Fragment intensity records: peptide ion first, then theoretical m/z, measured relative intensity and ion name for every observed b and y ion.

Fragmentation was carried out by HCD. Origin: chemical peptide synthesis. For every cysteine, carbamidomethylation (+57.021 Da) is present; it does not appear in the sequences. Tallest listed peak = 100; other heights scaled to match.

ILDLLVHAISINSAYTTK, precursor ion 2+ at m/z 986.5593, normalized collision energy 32
147.113 ... 11 "y1"; 227.175 ... 20 "b2"
248.160 ... 23 "y2"; 342.202 ... 96 "b3"
349.208 ... 31 "y3"; 455.286 ... 68 "b4"
512.271 ... 24 "y4"; 568.370 ... 31 "b5"
583.309 ... 8 "y5"; 653.344 ... 29 "y12++"
667.439 ... 18 "b6"; 670.341 ... 9 "y6"
702.878 ... 11 "y13++"; 759.420 ... 9 "y14++"
784.384 ... 18 "y7"; 804.498 ... 23 "b7"
815.962 ... 9 "y15++"; 873.475 ... 6 "y16++"
875.535 ... 34 "b8"; 897.468 ... 11 "y8"
984.500 ... 46 "y9"; 988.619 ... 21 "b9"
1075.651 ... 9 "b10"; 1097.584 ... 47 "y10"
1168.621 ... 59 "y11"; 1188.735 ... 4 "b11"
1302.778 ... 9 "b12"; 1305.680 ... 100 "y12"
1389.810 ... 5 "b13"; 1404.748 ... 33 "y13"
1460.847 ... 8 "b14"; 1517.832 ... 13 "y14"
1623.911 ... 4 "b15"

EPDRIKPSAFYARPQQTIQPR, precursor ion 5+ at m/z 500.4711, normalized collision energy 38
136.589 ... 5 "y2++"; 175.119 ... 64 "y1"
200.619 ... 1 "y3++"; 227.103 ... 2 "b2"
257.161 ... 2 "y4++"; 272.172 ... 93 "y2"
400.230 ... 100 "y3"; 418.735 ... 2 "b7++"
453.249 ... 14 "y11+++"; 484.270 ... 4 "y8++"
498.231 ... 3 "b4"; 511.272 ... 3 "b13+++"
513.314 ... 41 "y4"; 543.623 ... 3 "b14+++"
571.304 ... 9 "b10++"; 586.309 ... 19 "b15+++"
587.313 ... 2 "y15+++"; 597.839 ... 19 "y10++"
614.362 ... 17 "y5"; 628.995 ... 4 "b16+++"
679.370 ... 16 "y11++"; 739.410 ... 8 "b6"
742.421 ... 2 "y6"; 752.905 ... 2 "y12++"
766.404 ... 2 "b13++"; 788.423 ... 1 "y13++"
790.433 ... 1 "y20+++"; 814.931 ... 2 "b14++"
878.960 ... 6 "b15++"; 880.466 ... 3 "y15++"
923.495 ... 1 "b8"; 942.989 ... 2 "b16++"
967.532 ... 4 "y8"; 993.513 ... 1 "b17++"
994.532 ... 2 "b9"

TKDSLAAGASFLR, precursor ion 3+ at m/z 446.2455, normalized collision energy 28
173.092 ... 1 "b3++"; 175.119 ... 10 "y1"
218.139 ... 1 "y3++"; 230.150 ... 4 "b2"
261.655 ... 7 "y4++"; 273.150 ... 1 "b5++"
288.203 ... 17 "y2"; 297.174 ... 4 "y5++"
308.669 ... 5 "b6++"; 325.685 ... 1 "y6++"
344.187 ... 3 "b7++"; 345.177 ... 4 "b3"
361.203 ... 4 "y7++"; 372.698 ... 3 "b8++"
396.722 ... 1 "y8++"; 408.217 ... 1 "b9++"
432.209 ... 4 "b4"; 435.271 ... 31 "y3"
451.733 ... 1 "b10++"; 522.303 ... 100 "y4"
525.267 ... 1 "b11++"; 545.293 ... 20 "b5"
554.293 ... 1 "y11++"; 593.341 ... 33 "y5"
616.330 ... 40 "b6"; 618.341 ... 2 "y12++"
650.362 ... 96 "y6"; 687.367 ... 7 "b7"
721.399 ... 33 "y7"; 744.389 ... 16 "b8"
792.436 ... 5 "y8"; 815.426 ... 3 "b9"
902.458 ... 1 "b10"; 1049.526 ... 1 "b11"

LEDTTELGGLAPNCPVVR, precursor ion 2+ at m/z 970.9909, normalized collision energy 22
175.119 ... 6 "y1"; 470.309 ... 7 "y4"
630.339 ... 3 "y5"; 689.299 ... 13 "b6"
792.414 ... 4 "y15++"; 802.383 ... 14 "b7"
841.435 ... 100 "y7"; 859.404 ... 5 "b8"
912.472 ... 52 "y8"; 916.426 ... 6 "b9"
1025.556 ... 12 "y9"; 1029.510 ... 20 "b10"
1082.578 ... 24 "y10"; 1100.547 ... 30 "b11"
1139.599 ... 53 "y11"; 1252.683 ... 13 "y12"

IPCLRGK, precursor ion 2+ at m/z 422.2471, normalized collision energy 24
147.113 ... 1 "y1"; 204.134 ... 1 "y2"
211.144 ... 3 "b2"; 317.179 ... 4 "y5++"
349.194 ... 1 "b6++"; 360.235 ... 1 "y3"
365.705 ... 100 "y6++"; 371.175 ... 1 "b3"
473.319 ... 2 "y4"; 484.259 ... 1 "b4"
633.350 ... 11 "y5"; 640.360 ... 1 "b5"
730.403 ... 17 "y6"

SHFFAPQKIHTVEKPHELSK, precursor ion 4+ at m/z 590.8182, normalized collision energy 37
147.113 ... 24 "y1"; 225.098 ... 100 "b2"
234.145 ... 13 "y2"; 260.121 ... 4 "b4++"
280.164 ... 6 "y7+++"; 344.166 ... 3 "b6++"
347.229 ... 7 "y3"; 355.695 ... 9 "y6++"
372.167 ... 36 "b3"; 476.271 ... 8 "y4"
519.235 ... 10 "b4"; 584.322 ... 4 "y10++"
590.272 ... 14 "b5"; 591.000 ... 7 "y15+++"
613.330 ... 8 "y5"; 614.679 ... 4 "y16+++"
652.852 ... 9 "y11++"; 709.394 ... 5 "y12++"
710.383 ... 30 "y6"; 758.411 ... 3 "y19+++"
773.441 ... 5 "y13++"; 838.478 ... 7 "y7"
885.997 ... 14 "y15++"; 967.521 ... 6 "y8"
1066.589 ... 5 "y9"; 1167.637 ... 8 "y10"
1304.696 ... 3 "y11"

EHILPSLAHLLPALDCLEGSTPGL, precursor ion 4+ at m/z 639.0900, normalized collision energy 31
132.102 ... 8 "y1"; 189.123 ... 4 "y2"
267.109 ... 57 "b2"; 286.176 ... 21 "y3"
380.193 ... 72 "b3"; 493.277 ... 35 "b4"
499.775 ... 28 "b9++"; 556.317 ... 43 "b10++"
612.859 ... 100 "b11++"; 660.320 ... 3 "y7"
661.385 ... 11 "b12++"; 696.904 ... 96 "b13++"
753.446 ... 21 "b14++"; 810.959 ... 20 "b15++"
861.483 ... 13 "b8"; 890.974 ... 9 "b16++"
1111.626 ... 9 "b10"; 1224.710 ... 24 "b11"
1392.800 ... 3 "b13"

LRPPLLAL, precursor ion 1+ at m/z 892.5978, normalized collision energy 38
270.192 ... 32 "b2"; 316.223 ... 2 "y3"
526.360 ... 10 "y5"; 577.382 ... 4 "b5"
623.413 ... 100 "y6"; 690.466 ... 5 "b6"
761.503 ... 5 "b7"; 779.514 ... 71 "y7"

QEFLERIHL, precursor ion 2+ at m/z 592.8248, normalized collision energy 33
132.102 ... 20 "y1"; 258.108 ... 20 "b2"
269.161 ... 34 "y2"; 382.245 ... 7 "y3"
390.740 ... 8 "y6++"; 405.177 ... 7 "b3"
458.748 ... 6 "b7++"; 464.274 ... 7 "y7++"
538.346 ... 20 "y4"; 667.389 ... 59 "y5"
780.473 ... 44 "y6"; 803.405 ... 11 "b6"
927.541 ... 100 "y7"; 1056.584 ... 21 "y8"

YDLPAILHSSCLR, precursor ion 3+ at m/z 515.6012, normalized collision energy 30
175.119 ... 17 "y1"; 279.098 ... 45 "b2"
288.203 ... 2 "y2"; 380.182 ... 16 "y6++"
392.182 ... 2 "b3"; 436.724 ... 7 "y7++"
493.266 ... 11 "y8++"; 528.785 ... 18 "y9++"
535.266 ... 5 "y4"; 549.285 ... 3 "b10++"
577.311 ... 100 "y10++"; 622.298 ... 28 "y5"
633.853 ... 19 "y11++"; 691.366 ... 15 "y12++"
759.357 ... 41 "y6"; 872.441 ... 26 "y7"
985.525 ... 10 "y8"; 1056.562 ... 9 "y9"
1153.615 ... 2 "y10"